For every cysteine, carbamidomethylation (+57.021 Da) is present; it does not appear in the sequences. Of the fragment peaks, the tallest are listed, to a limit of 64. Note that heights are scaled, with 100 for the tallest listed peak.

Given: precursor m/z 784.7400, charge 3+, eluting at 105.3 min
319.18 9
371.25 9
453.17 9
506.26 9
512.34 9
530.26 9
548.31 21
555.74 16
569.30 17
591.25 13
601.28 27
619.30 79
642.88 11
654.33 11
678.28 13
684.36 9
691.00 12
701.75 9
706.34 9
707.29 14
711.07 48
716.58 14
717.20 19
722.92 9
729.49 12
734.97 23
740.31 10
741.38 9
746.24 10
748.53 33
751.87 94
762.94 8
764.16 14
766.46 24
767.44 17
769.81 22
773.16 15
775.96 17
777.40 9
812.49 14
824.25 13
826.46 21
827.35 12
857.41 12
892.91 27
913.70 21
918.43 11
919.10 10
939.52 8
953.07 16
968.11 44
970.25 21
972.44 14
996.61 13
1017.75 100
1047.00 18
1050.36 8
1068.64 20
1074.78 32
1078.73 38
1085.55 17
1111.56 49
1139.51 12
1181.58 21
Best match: VPGCLGNQLEAKLDKPDVVNW
Confidence: near certain, 99%
Next best: none in contention
Elemental formula: C104H166N28O32S
Calculated mass: 2351.1944 Da
Precursor error: +1.6 ppm
Intensity explained: 44%
Cleavages seen: 16 of 20
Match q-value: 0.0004
Precursor neutral mass: 2351.198 Da
Order not shown by the fragments: G3-C4, G6-Q8, P16-D17
Explained peaks: 319.18 [y2]; 729.49 [y6]; 857.41 [y7]; 972.44 [y8]; 1085.55 [y9]; 642.88 [y11++]; 707.29 [y12++]; 764.16 [y13++]; 913.70 [y16++]; 970.25 [y17++]; 1078.73 [y19++]; 751.87 [y20+++]; 826.46 [b8]; 939.52 [b9]; 1139.51 [b11]; 691.00 [b13++]; 748.53 [b14++]; 812.49 [b15++]; 918.43 [b17++]; 968.11 [b18++]; 1017.75 [b19++]; 1074.78 [b20++]; 827.35 [b8 isotope]

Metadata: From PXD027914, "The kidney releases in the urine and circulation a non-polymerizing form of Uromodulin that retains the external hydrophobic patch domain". Sample origin: Homo sapiens. Digest: chymotrypsin. Precursors were fragmented using CID. Fragment masses are of low resolution, good to about 0.5 m/z.